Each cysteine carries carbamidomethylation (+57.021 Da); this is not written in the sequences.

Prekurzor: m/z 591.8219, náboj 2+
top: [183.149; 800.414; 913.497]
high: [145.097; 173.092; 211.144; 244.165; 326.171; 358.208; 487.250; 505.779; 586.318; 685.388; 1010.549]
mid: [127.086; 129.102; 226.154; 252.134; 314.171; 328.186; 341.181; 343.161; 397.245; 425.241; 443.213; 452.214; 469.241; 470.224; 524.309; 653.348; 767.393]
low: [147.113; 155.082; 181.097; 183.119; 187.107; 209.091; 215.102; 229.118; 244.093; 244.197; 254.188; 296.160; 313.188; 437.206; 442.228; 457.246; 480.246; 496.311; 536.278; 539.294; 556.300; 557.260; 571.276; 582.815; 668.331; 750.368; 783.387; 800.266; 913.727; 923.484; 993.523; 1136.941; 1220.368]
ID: ATPLDVVENPK - confident
Matched intensity: 91% | Backbone bonds with an ion: 10 of 10 | Neutral mass: 1181.629 Da | Residues the ladder does not order: none
Labelled peaks: 129.10 is y1-H2O, 145.10 is a2, 147.11 is y1, 155.08 is b2-H2O, 173.09 is b2, 183.15 is internal PL-CO, 187.11 is internal DV-CO, 211.14 is internal PL, 215.10 is internal DV, 226.15 is y2-H2O, 229.12 is internal LD, 244.09 is internal EN, 244.17 is y2, 252.13 is b3-H2O, 314.17 is internal DVV, 326.17 is internal PLD, 328.19 is internal LDV, 341.18 is y3-NH3, 343.16 is internal VEN, 358.21 is y3, 425.24 is internal PLDV, 442.23 is internal VVEN, 443.21 is internal DVVE, 469.24 is y4-H2O, 470.22 is y4-NH3, 480.25 is b5-H2O, 487.25 is y4, 505.78 is y9^2, 524.31 is internal PLDVV, 556.30 is y10^2, 582.82 is precursor-H2O^2, 586.32 is y5, 653.35 is internal PLDVVE, 685.39 is y6, 783.39 is y7-NH3, 800.41 is y7, 913.50 is y8, 993.52 is y9-NH3, 1010.55 is y9

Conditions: The material is from Cupriavidus metallidurans CH34. Conditions of this sample: medium: Tris-buffered mineral salt medium with sodium gluconate. The protein sample was treated with trypsin for digestion. Mass spectrometer: Orbitrap Exploris 480. Fragmentation method: HCD.